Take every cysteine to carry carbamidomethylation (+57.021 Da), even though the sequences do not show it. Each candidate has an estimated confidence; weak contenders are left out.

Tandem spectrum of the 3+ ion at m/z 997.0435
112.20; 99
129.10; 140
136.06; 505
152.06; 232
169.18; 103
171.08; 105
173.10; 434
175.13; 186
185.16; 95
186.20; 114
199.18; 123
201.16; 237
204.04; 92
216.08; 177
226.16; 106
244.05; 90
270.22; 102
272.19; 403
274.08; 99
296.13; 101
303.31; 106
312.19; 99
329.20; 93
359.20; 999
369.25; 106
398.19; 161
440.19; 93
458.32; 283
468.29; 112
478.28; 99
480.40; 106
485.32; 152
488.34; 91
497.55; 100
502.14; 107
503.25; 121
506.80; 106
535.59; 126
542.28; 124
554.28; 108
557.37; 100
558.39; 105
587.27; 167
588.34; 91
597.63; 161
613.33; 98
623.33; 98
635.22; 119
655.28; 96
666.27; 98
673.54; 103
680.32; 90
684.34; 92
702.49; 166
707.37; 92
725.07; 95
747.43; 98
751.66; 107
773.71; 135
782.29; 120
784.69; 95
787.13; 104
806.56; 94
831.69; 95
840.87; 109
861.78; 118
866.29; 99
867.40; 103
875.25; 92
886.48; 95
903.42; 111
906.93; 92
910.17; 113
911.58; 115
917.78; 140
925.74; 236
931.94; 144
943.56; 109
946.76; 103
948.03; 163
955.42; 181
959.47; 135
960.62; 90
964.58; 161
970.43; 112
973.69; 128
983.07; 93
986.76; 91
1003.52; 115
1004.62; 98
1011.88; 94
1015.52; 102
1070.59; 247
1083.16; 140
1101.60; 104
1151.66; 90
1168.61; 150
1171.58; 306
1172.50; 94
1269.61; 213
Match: not identified
Neutral mass: 2988.109 Da

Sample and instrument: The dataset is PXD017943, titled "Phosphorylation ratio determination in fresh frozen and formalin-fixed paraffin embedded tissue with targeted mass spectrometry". Species of origin: Homo sapiens. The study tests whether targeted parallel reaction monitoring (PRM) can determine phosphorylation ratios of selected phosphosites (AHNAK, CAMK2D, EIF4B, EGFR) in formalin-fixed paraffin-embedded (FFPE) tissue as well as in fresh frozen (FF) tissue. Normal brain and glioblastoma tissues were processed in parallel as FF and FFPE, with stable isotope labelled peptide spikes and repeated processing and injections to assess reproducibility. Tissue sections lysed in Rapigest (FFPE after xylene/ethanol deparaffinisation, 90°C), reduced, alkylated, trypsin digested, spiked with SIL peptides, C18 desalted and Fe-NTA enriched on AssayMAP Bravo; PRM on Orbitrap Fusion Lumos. The sample: material: fresh frozen brain tissue; clinical group: glioblastoma multiforme. Spectra were acquired on Orbitrap Fusion Lumos. MS2 resolution: low (0.5 m/z tolerance).